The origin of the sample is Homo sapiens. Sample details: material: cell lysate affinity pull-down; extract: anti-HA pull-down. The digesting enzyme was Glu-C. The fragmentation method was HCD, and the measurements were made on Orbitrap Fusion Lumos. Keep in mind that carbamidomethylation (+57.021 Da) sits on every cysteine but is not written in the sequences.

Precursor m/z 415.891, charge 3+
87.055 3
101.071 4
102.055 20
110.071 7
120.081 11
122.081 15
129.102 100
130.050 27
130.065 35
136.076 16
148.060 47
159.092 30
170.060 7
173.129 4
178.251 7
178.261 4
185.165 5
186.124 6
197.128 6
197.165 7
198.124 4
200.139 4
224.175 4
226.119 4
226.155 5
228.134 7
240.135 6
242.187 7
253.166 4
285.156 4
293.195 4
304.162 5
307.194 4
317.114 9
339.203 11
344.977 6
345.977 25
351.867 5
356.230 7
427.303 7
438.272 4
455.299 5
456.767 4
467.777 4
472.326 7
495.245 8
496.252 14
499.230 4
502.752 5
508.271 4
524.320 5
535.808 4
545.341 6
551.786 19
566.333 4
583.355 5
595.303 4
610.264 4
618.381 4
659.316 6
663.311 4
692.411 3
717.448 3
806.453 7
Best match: KLNVQKSNWE [99%]
Formula: C55H88N16O17
Calculated monoisotopic mass: 1244.6513 Da
Intensity explained: 31%
Backbone bonds with an ion: 6 of 9
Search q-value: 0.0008
Neutral mass: 1244.651 Da
Termini: one end was not made by the enzyme
Identified fragments: 148.06 = y(1) +E; 663.31 = y(5); 242.19 = b(2) +KL; 356.23 = b(3) +N; 455.30 = b(4) +V; 583.36 = b(5) +Q; 456.77 = b(8)^2 +KSN; 130.05 = y(1)-H2O; 224.18 = b(2)-H2O; 339.20 = b(3)-NH3; 438.27 = b(4)-NH3; 566.33 = b(5)-NH3; 427.30 = a(4); 87.06 = Imm-N; 101.07 = Imm-Q; 102.06 = Imm-E; 159.09 = Imm-W